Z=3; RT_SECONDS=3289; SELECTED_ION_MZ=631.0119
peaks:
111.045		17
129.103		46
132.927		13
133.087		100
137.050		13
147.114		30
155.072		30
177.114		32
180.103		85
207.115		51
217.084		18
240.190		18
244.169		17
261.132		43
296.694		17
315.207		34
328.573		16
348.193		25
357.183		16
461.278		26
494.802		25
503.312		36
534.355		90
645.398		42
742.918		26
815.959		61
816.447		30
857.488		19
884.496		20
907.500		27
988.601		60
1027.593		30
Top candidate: LM(ox)EQQEKPFVAILGGSK (confidence 90%)
Elemental formula: C84H139N21O26S
Monoisotopic mass: 1889.9921 Da
Precursor mass error: +11.5 ppm
Share of listed intensity explained: 35%
Order taken from the database: L1-M2, E3-K7, P8-V10, A11-I12, G14-S16
Fragment assignments: y(1)-H2O+ = 129.103, y(1)+ = 147.114, b(2)+ = 261.132, y(4)+ = 348.193, y(5)+ = 461.278, y(10)++ = 494.802, y(7)+ = 645.398, y(14)-NH3++ = 742.918, y(15)++ = 815.959, y(10)+ = 988.601

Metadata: Proteolysis: trypsin. For these measurements the instrument was Orbitrap Fusion and fragmentation was done by HCD.